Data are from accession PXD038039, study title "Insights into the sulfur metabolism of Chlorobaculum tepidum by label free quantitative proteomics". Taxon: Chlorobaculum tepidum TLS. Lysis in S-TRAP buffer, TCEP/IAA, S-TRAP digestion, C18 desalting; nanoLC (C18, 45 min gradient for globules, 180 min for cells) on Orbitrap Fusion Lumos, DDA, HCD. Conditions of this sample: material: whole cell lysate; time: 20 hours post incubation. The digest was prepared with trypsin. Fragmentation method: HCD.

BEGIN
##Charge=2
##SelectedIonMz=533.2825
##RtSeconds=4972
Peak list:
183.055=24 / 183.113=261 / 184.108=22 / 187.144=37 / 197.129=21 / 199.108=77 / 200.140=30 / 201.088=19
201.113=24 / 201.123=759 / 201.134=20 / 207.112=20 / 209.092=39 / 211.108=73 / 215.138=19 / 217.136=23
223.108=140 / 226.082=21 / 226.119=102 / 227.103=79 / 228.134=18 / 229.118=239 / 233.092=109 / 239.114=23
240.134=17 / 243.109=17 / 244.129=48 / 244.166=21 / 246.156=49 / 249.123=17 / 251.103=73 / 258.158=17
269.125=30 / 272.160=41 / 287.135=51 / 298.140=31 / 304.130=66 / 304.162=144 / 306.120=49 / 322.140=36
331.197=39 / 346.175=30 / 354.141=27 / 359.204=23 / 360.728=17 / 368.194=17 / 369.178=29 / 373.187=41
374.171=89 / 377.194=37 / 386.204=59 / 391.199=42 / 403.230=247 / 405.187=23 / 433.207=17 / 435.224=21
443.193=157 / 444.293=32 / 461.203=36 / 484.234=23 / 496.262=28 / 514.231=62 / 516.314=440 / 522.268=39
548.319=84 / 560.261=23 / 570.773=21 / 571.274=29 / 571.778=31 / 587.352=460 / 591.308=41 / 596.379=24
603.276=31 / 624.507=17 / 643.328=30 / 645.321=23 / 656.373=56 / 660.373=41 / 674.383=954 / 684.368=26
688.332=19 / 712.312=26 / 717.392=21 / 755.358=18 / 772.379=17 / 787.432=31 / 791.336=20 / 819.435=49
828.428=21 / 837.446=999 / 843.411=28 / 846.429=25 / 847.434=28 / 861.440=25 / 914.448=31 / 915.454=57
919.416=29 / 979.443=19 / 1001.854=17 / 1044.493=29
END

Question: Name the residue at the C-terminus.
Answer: Arginine, i.e. R.

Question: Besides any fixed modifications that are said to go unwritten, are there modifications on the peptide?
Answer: None to report.

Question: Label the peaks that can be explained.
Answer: 304.162 (y2), 403.230 (y3), 516.314 (y4), 587.352 (y5), 674.383 (y6), 837.446 (y7), 229.118 (b2), 287.135 (y2-NH3), 386.204 (y3-NH3), 656.373 (y6-H2O), 819.435 (y7-H2O), 211.108 (b2-H2O), 374.171 (b3-H2O), 461.203 (b4-H2O), 645.321 (b6-H2O), 201.123 (a2), 223.108 (internal YS-CO), 233.092 (internal YS-H2O), 251.103 (internal YS), 272.160 (internal SAL), 304.130 (internal YSA-H2O), 322.140 (internal YSA), 435.224 (internal YSAL)

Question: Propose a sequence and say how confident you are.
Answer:
1. EVYSALVER: 99%

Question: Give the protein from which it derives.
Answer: DNA helicase, putative (CT1622, Q8KC08), residues 1387 to 1395.

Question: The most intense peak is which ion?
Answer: Identity of m/z 837.446: y7 - the last 7 residues (YSALVER), charge 1+.

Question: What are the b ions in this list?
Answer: b2.